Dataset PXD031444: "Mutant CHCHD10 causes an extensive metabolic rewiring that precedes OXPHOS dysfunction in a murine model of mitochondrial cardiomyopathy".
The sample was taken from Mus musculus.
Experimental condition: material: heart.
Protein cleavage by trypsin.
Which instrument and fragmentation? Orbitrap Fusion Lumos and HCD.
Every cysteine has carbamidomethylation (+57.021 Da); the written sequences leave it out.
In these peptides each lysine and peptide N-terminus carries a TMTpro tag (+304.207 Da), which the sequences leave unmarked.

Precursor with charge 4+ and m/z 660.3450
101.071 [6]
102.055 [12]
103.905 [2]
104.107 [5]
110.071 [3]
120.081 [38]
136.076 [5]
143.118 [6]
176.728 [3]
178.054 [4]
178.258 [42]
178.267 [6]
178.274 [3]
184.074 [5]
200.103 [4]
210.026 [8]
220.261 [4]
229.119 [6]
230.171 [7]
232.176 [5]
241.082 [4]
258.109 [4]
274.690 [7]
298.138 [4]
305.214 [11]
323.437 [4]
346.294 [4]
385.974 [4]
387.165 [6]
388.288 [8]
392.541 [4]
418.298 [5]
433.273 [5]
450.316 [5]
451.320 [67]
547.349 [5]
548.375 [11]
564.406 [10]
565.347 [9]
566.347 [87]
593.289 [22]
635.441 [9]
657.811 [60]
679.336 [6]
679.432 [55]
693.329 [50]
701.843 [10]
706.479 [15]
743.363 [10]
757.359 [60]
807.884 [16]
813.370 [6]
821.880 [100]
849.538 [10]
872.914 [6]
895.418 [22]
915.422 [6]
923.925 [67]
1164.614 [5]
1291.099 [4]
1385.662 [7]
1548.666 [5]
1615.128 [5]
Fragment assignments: 101.071 -> imm(Q); 102.055 -> imm(E); 120.081 -> imm(F); 136.076 -> imm(Y); 200.103 -> int(AQ); 229.119 -> int(LD); 258.109 -> int(QE); 305.214 -> intact tag; 451.320 -> y1; 566.347 -> y2; 593.289 -> b7 2+; 657.811 -> b8 2+; 679.432 -> y3; 693.329 -> b9 2+; 757.359 -> b10 2+; 813.370 -> b11-NH3 2+; 821.880 -> b11 2+; 849.538 -> y5; 895.418 -> b12 2+; 923.925 -> b13 2+; 1385.662 -> b9
Best hit: DRYMSPMEAQEFGILDK
Certainty: confident, 99%
Molecular formula: C104[13C]14H186N24[15N]4O35S2
Mass error: +3.1 ppm
Backbone bonds with an ion: 10 of 16
Organism: Mus musculus